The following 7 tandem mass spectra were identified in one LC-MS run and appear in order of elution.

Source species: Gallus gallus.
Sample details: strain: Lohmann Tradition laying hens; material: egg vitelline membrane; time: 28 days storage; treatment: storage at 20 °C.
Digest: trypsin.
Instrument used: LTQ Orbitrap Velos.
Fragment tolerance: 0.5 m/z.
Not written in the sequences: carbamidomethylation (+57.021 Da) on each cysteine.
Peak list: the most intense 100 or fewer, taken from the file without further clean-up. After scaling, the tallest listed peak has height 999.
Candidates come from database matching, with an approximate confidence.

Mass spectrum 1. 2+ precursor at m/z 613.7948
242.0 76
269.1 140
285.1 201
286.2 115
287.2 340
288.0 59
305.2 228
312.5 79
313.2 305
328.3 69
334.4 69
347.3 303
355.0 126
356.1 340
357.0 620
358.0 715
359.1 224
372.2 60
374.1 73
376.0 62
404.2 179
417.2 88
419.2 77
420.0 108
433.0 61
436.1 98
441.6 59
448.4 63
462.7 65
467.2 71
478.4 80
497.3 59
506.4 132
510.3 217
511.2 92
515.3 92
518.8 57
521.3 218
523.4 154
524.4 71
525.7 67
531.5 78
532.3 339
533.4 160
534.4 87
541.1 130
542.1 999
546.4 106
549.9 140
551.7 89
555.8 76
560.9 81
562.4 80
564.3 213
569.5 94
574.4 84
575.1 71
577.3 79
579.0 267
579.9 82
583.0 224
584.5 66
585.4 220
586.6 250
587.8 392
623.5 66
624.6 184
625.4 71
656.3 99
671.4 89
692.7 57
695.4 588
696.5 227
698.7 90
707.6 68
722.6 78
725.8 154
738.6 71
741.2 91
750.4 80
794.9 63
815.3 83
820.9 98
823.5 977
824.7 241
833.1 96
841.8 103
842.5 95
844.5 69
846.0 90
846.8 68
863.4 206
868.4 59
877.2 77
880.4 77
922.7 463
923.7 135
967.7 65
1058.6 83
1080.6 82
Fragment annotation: 347.3: y3, 510.3: y4, 695.4: y6, 823.5: y7, 922.7: y8, 542.1: y9^2+, 305.2: b3, 404.2: b4, 532.3: b5, 880.4: b8, 1080.6: b10, 287.2: b3-H2O, 515.3: b5-NH3, 863.4: b8-NH3, 585.4: y10^2+ or b6-H2O, 511.2: y4 iso1, 533.4: b5 iso1, 696.5: y6 iso1, 824.7: y7 iso1, 923.7: y8 iso1
Peptide matches:
  GSCVQANYSLK - very high

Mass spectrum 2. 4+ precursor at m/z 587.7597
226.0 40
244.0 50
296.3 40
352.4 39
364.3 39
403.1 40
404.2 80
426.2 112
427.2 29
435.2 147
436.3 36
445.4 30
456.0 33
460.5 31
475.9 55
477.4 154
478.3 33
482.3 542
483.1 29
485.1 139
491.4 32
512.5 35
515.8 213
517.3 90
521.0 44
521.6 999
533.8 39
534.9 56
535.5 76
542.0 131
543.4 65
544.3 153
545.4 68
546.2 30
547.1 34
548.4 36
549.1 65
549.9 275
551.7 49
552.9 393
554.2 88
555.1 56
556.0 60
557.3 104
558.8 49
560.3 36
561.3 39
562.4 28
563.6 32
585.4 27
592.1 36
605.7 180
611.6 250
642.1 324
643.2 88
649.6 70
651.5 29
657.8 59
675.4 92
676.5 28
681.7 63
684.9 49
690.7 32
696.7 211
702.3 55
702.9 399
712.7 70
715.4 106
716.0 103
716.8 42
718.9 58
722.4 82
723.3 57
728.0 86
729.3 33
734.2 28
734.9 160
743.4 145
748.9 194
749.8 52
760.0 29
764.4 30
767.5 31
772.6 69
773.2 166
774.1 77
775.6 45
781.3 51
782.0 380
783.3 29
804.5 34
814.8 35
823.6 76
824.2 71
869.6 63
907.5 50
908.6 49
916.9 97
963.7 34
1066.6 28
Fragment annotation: 485.1: y9^2+, 542.0: y10^2+, 642.1: y12^2+, 715.4: y13^2+, 477.4: y13^3+, 773.2: y14^2+, 515.8: y14^3+, 916.9: y16^2+, 611.6: y16^3+, 244.0: b2, 404.2: b3, 517.3: b4, 734.9: b19^3+, 675.4: a5
Peptide matches:
  NECIWTDM(ox)LSNFGHSGHQAK - very high

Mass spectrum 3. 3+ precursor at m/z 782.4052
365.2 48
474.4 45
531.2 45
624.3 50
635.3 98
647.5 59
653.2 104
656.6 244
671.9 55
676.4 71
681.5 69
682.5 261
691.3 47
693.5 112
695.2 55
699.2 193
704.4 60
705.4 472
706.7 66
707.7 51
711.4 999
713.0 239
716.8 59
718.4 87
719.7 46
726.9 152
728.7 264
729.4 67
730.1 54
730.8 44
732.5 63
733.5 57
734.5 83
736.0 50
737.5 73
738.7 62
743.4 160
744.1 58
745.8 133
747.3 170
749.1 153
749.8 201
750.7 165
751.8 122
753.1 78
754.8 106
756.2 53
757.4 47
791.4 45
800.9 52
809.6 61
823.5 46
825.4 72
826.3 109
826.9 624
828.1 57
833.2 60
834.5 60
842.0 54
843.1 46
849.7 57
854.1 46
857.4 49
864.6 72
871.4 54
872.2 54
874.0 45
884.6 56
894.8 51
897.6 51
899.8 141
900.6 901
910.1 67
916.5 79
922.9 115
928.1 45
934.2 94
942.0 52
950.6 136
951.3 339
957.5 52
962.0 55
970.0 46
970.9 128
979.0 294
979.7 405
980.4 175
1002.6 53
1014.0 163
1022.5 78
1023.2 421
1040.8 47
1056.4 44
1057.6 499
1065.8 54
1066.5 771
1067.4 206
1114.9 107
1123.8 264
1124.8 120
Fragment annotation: 635.3: y5, 834.5: y7, 656.6: y11^2+, 713.0: y12^2+, 826.9: y14^2+, 950.6: y16^2+, 979.0: y17^2+, 653.2: y17^3+, 1066.5: y19^2+, 711.4: y19^3+, 1123.8: y20^2+
Peptide matches:
  VDSSGTFVQLHLNLAQTACRK - very high

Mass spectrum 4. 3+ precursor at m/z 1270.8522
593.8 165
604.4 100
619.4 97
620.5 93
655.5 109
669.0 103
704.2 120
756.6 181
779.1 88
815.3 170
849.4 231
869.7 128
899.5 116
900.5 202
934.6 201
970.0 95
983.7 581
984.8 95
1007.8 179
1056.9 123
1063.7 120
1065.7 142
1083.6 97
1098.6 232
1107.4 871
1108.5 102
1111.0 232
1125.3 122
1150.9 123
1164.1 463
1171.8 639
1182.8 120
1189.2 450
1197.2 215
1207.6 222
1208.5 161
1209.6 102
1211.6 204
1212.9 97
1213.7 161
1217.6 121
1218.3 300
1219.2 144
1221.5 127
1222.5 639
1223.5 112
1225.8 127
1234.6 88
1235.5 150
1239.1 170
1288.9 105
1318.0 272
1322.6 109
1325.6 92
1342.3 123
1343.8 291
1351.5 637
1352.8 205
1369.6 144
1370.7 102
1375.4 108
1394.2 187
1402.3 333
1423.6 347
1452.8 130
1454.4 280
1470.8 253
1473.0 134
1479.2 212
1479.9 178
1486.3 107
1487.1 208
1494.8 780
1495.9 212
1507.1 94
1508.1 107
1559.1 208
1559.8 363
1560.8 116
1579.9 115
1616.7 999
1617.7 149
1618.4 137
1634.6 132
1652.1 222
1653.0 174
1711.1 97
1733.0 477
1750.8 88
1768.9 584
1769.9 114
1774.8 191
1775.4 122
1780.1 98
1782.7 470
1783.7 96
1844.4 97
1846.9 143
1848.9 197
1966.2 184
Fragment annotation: 1207.6: y11, 604.4: y11^2+, 669.0: y12^2+, 899.5: y16^2+, 983.7: y18^2+, 1063.7: y19^2+, 1107.4: y20^2+, 1221.5: y22^2+, 1494.8: y26^2+, 1559.1: y27^2+, 1616.7: y29^2+, 1652.1: y30^2+, 1369.6: b12, 1711.1: b31^2+, 1394.2: b26-H2O^2+, 1351.5: y24^2+ or b12-H2O, 1208.5: y11 iso1, 1370.7: b12 iso1
Peptide matches:
  SCTCAGGEWTCVTQSCPATCSIEGGSHITTYDEK - very high

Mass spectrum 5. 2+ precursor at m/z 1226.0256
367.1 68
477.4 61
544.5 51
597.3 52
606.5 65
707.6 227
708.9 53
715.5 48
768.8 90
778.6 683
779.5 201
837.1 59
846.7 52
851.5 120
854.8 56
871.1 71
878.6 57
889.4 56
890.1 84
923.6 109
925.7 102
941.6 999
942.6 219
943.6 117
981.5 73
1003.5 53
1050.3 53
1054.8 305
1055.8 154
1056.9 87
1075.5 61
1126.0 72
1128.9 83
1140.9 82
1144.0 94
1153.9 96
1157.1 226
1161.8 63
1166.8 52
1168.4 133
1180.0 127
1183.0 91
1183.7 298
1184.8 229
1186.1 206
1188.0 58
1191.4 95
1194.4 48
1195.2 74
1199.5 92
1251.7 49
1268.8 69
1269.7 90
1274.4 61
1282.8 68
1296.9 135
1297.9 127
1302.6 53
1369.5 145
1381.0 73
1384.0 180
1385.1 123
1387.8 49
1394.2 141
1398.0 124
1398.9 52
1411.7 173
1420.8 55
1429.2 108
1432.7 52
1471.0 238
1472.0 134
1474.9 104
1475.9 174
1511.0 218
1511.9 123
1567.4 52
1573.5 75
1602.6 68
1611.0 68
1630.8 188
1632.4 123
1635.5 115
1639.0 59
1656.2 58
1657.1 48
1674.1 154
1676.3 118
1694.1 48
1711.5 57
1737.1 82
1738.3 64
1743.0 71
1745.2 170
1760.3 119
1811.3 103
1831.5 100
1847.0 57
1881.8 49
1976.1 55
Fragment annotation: 477.4: y4, 606.5: y5, 707.6: y6, 778.6: y7, 941.6: y8, 1054.8: y9, 1183.7: y10, 1296.9: y11, 1384.0: y12, 1471.0: y13, 1630.8: y14, 981.5: b8, 1268.8: b11, 1398.0: b12, 1511.0: b13, 1674.1: b14, 1745.2: b15, 1166.8: y10-NH3, 1976.1: y17-NH3, 1251.7: b11-NH3, 779.5: y7 iso1, 942.6: y8 iso1, 1055.8: y9 iso1, 1184.8: y10 iso1, 1297.9: y11 iso1, 1385.1: y12 iso1, 1398.9: b12 iso1, 1472.0: y13 iso1, 1511.9: b13 iso1
Peptide matches:
  ITDESM(ox)QCSSLEIYATECAAR - very high

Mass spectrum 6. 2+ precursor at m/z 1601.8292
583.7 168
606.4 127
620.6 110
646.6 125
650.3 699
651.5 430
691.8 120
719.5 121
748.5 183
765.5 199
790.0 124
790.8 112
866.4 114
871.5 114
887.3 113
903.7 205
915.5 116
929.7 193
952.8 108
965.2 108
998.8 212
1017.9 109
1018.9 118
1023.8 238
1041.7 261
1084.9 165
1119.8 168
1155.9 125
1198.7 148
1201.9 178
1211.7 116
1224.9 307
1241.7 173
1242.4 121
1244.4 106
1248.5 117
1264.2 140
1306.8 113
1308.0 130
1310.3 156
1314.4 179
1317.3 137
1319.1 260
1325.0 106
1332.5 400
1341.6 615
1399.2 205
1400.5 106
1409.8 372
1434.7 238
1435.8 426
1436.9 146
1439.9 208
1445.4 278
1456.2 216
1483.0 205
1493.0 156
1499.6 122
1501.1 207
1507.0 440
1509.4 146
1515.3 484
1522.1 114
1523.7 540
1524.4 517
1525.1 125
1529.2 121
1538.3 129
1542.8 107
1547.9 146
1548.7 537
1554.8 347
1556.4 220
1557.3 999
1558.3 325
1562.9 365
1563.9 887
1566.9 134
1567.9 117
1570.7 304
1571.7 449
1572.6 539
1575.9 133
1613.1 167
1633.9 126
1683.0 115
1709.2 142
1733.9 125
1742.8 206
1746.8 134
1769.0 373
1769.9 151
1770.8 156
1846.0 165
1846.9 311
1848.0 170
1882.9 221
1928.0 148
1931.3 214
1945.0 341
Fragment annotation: 650.3: y6, 765.5: y7, 1769.0: y16, 719.5: b8, 1434.7: b14, 1633.9: b16, 1746.8: b17, 1846.0: b18, 1945.0: b19, 1435.8: b27^2+, 1241.7: y11-NH3, 871.5: b10-H2O, 1928.0: b19-NH3, 1769.9: y16 iso1
Peptide matches:
  AVAGSHPVAVQCQEAQLVVTVHRDLFGTGR - high

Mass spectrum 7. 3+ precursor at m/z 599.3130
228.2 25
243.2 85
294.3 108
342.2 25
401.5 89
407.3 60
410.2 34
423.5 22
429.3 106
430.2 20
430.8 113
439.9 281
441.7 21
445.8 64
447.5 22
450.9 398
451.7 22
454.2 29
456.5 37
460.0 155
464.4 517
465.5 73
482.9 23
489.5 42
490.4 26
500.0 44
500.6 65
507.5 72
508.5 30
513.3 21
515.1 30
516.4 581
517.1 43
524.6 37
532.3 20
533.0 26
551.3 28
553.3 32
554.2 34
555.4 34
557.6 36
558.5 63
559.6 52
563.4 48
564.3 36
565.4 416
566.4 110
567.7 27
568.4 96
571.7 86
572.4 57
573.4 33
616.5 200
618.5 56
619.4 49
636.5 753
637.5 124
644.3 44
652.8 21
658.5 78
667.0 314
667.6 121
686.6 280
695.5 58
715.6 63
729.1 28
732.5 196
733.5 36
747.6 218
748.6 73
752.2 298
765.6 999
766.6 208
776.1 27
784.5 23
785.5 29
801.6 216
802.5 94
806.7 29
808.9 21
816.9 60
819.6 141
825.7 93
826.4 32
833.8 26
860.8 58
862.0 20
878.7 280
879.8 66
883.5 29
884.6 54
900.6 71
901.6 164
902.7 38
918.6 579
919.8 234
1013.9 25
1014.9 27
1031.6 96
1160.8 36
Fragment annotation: 294.3: y2, 464.4: y4, 565.4: y5, 636.5: y6, 765.6: y7, 878.7: y8, 439.9: y8^2+, 489.5: y9^2+, 533.0: y10^2+, 456.5: b4, 732.5: b6, 819.6: b7, 918.6: b8, 460.0: b8^2+, 1031.6: b9, 516.4: b9^2+, 1160.8: b10, 616.5: b11^2+, 667.0: b12^2+, 752.2: b14^2+, 825.7: b15^2+, 618.5: y6-H2O, 747.6: y7-H2O, 568.4: b5-NH3, 801.6: b7-H2O, 900.6: b8-H2O, 901.6: b8-NH3, 450.9: b8-H2O^2+, 686.6: b13-H2O^2+, 465.5: y4 iso1, 566.4: y5 iso1, 637.5: y6 iso1, 733.5: b6 iso1, 766.6: y7 iso1, 879.8: y8 iso1, 902.7: b8-NH3 iso1, 919.8: b8 iso1
Peptide matches:
  LNNNEFSVLEATGIFK - very high